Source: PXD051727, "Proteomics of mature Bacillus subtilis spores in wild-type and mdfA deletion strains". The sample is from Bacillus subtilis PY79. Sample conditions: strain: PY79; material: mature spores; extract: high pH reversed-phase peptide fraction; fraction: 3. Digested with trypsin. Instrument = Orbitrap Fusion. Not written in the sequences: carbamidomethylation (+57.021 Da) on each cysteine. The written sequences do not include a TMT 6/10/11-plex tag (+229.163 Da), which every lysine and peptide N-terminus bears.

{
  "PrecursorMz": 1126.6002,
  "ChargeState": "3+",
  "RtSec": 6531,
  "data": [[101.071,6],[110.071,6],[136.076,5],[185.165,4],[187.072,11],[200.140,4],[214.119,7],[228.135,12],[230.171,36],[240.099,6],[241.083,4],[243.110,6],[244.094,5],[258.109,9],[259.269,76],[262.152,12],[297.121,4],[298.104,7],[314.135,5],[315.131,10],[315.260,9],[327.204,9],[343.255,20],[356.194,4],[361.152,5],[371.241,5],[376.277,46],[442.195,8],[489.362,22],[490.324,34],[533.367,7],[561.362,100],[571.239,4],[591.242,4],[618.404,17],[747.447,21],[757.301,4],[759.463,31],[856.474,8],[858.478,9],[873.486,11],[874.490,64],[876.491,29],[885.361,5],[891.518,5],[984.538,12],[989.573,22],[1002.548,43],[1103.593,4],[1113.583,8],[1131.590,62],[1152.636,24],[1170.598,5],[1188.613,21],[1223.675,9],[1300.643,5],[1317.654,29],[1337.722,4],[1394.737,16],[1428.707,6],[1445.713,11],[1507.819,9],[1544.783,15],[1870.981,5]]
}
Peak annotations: 101.071 = imm Q; 136.076 = imm Y; 187.072 = EG internal; 200.140 = QV-CO internal; 214.119 = NV internal; 228.135 = QV internal; 230.171 = intact tag; 240.099 = QE-H2O internal; 243.110 = GNA internal; 244.094 = DQ internal; 258.109 = QE internal; 297.121 = QEG-H2O internal; 314.135 = PTD internal; 315.131 = QEG internal; 315.260 = a1; 327.204 = VIN internal; 343.255 = b1; 356.194 = IGNA internal; 376.277 = y1; 442.195 = PTDQ internal; 489.362 = y2; 490.324 = b2; 533.367 = a3; 561.362 = b3; 571.239 = PTDQE internal; 618.404 = y3; 747.447 = y4; 759.463 = b5; 856.474 = b6-H2O; 858.478 = y5-H2O; 874.490 = b6; 876.491 = y5; 984.538 = b7-H2O; 989.573 = y6; 1002.548 = b7; 1103.593 = a8; 1113.583 = b8-H2O; 1131.590 = b8; 1152.636 = y7; 1170.598 = b9-H2O; 1188.613 = b9; 1223.675 = y8; 1317.654 = b10; 1337.722 = y9; 1394.737 = y10; 1445.713 = b11; 1507.819 = y11; 1544.783 = b12; 1870.981 = b15
Assignment: IFAPTDQEGEQVINVIGNAYIEEEIK, almost certain
Modifications: only the fixed ones | Chemical formula: C146[13C]8H243N33[15N]2O49 | Precursor error: -0.6 ppm | Share of listed intensity explained: 84% | Backbone bonds with an ion: 22 of 25 | Protein: DNA-directed RNA polymerase subunit beta (rpoB, P37870) | Observed mass: 3376.779 Da